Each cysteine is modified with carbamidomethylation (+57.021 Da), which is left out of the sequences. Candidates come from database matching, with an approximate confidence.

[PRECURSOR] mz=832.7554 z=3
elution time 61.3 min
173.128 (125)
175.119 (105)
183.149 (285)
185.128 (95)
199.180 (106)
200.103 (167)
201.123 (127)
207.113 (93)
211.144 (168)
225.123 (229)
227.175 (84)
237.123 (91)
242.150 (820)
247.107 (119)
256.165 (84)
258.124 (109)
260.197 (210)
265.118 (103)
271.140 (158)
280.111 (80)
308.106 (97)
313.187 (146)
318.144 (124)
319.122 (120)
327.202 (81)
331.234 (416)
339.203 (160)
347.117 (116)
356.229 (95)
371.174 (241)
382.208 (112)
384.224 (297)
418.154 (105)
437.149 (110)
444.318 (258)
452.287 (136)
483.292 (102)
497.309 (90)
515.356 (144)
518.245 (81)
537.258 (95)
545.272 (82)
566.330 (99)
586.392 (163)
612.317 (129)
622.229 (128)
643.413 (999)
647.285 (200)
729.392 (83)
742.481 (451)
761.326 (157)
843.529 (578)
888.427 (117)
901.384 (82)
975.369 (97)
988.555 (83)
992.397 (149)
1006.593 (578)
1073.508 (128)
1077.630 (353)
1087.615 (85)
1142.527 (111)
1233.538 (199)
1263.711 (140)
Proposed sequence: IQPICFENACWAYTVGAAIAIK
Probability correct: 99%
Lower-ranked matches: none in contention
Formula: C114H174N28O31S2
Calculated monoisotopic mass: 2495.2341 Da
Backbone bonds with an ion: 17 of 21
Neutral mass: 2495.244 Da
Assignments:
173.128 (125) int(TV-28)
175.119 (105) unassigned
183.149 (285) int(PI-28)
185.128 (95) int(AI)
199.180 (106) unassigned
200.103 (167) int(GAA)
201.123 (127) int(TV)
207.113 (93) unassigned
211.144 (168) int(PI)
225.123 (229) b2-17
227.175 (84) unassigned
237.123 (91) int(YT-28)
242.150 (820) b2
247.107 (119) int(YT-18)
256.165 (84) int(AAI)
258.124 (109) int(WA)
260.197 (210) y2
265.118 (103) int(YT)
271.140 (158) unassigned
280.111 (80) int(CF-28)
308.106 (97) int(CF)
313.187 (146) int(GAAI)
318.144 (124) unassigned
319.122 (120) int(CW-28)
327.202 (81) int(AAIA)
331.234 (416) y3
339.203 (160) b3
347.117 (116) int(CW)
356.229 (95) unassigned
371.174 (241) int(PIC)
382.208 (112) unassigned
384.224 (297) unassigned
418.154 (105) int(ACW)
437.149 (110) int(CFE)
444.318 (258) y4
452.287 (136) b4
483.292 (102) unassigned
497.309 (90) unassigned
515.356 (144) y5
518.245 (81) int(PICF)
537.258 (95) unassigned
545.272 (82) unassigned
566.330 (99) unassigned
586.392 (163) y6
612.317 (129) b5
622.229 (128) unassigned
643.413 (999) y7
647.285 (200) int(PICFE)
729.392 (83) unassigned
742.481 (451) y8
761.326 (157) int(PICFEN)
843.529 (578) y9
888.427 (117) b7
901.384 (82) unassigned
975.369 (97) unassigned
988.555 (83) unassigned
992.397 (149) unassigned
1006.593 (578) y10
1073.508 (128) b9
1077.630 (353) y11
1087.615 (85) unassigned
1142.527 (111) unassigned
1233.538 (199) b10
1263.711 (140) y12

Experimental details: The biological source of the sample is Roseburia intestinalis L1-82. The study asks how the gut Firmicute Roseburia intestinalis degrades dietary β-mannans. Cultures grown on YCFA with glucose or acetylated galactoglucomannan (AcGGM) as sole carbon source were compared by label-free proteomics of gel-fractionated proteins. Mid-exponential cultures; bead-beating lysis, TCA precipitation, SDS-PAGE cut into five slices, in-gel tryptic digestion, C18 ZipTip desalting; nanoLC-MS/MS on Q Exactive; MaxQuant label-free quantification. The protease here was trypsin. Fragmentation by HCD; spectra measured on Q Exactive.